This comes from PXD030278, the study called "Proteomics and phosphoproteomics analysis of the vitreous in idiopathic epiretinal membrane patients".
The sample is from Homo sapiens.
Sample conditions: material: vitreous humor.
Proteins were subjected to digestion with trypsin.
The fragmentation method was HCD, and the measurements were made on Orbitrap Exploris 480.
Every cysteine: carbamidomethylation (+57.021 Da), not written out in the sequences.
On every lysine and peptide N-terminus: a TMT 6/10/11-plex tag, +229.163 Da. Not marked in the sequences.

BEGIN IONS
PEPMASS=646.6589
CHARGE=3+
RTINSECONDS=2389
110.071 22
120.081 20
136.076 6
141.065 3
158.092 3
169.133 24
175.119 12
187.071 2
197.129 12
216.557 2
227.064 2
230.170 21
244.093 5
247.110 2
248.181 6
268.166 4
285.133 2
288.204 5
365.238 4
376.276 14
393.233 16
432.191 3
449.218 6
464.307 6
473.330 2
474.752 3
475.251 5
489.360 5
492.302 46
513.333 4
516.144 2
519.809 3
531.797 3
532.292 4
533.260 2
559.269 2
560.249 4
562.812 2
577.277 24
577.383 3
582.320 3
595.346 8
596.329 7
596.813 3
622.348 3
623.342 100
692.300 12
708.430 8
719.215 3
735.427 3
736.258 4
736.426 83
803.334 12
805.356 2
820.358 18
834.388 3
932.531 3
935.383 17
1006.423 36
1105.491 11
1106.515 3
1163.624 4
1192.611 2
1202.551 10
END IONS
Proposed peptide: YVMLPVADQDQ(+0.98)CIR
Probability: 50%
Fragment matches:
m/z 136.076: immonium Y
m/z 158.092: y1-NH3
m/z 169.133: int. PV-CO
m/z 175.119: y1
m/z 187.071: int. AD
m/z 197.129: int. PV
m/z 230.170: cleaved tag
m/z 244.093: int. DQ
m/z 268.166: int. PVA
m/z 288.204: y2
m/z 365.238: a1
m/z 393.233: b1
m/z 464.307: a2
m/z 492.302: b2
m/z 560.249: y4-NH3
m/z 577.277: y4
m/z 595.346: a3
m/z 623.342: b3
m/z 692.300: y5
m/z 708.430: a4
m/z 736.426: b4
m/z 803.334: y6-NH3
m/z 820.358: y6
m/z 935.383: y7
m/z 1006.423: y8
m/z 1105.491: y9
m/z 1202.551: y10